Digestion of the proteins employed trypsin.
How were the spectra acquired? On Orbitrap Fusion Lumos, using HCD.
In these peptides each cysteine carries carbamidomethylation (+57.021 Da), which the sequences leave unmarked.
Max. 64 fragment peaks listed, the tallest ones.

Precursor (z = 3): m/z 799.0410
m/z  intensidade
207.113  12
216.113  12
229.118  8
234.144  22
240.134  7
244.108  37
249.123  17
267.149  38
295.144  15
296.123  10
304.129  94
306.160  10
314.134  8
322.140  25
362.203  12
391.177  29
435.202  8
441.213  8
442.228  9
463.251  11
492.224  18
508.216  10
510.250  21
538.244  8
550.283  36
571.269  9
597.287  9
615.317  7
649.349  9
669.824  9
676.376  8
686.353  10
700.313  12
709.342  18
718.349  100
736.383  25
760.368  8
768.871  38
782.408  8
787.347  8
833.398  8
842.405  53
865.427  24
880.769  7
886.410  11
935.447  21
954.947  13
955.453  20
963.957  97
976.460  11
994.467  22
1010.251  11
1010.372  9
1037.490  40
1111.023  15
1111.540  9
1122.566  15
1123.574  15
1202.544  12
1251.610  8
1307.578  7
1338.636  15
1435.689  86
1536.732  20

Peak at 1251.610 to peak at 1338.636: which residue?
Observed difference: 87.026. Matching residue: serine (S). Residue mass: 87.032.

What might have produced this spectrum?
1. SSFFGWFTPSEKEESVSTQSK (confidence 0.99)

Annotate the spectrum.
int. GW-CO (216.113); y2+ (234.144); int. GW (244.108); int. FT (249.123); int. FF-CO (267.149); int. FF (295.144); int. PSE-H2O (296.123); b3-H2O+ (304.129); int. PSE (314.134); b3+ (322.140); y3+ (362.203); int. FGW (391.177); int. WFT (435.202); int. PSEK (442.228); y4+ (463.251); int. GWFT (492.224); b5-H2O+ (508.216); int. FFGW (538.244); y5+ (550.283); int. PSEKE (571.269); y6+ (649.349); y12++ (669.824); int. PSEKEE (700.313); y13-H2O++ (709.342); y13++ (718.349); y7+ (736.383); y14++ (768.871); y15-H2O++ (833.398); y15++ (842.405); y8+ (865.427); y16++ (935.447); y17-H2O++ (954.947); y17-H2O++ 13C (955.453); y17++ (963.957); y9-H2O+ (976.460); y9+ (994.467); y18++ (1037.490); y19++ (1111.023); y10+ (1122.566); y10+ 13C (1123.574); y11+ (1251.610); y12+ (1338.636); y13+ (1435.689); y14+ (1536.732)

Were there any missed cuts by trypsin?
Cleavage was missed after K12, for a total of 1.

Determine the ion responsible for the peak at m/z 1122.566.
m/z 1122.566 is labelled y10+, which refers to the last 10 residues (KEESVSTQSK), charge 1+.

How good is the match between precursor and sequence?
Against the calculated m/z of 799.0411, the error is -0.2 ppm.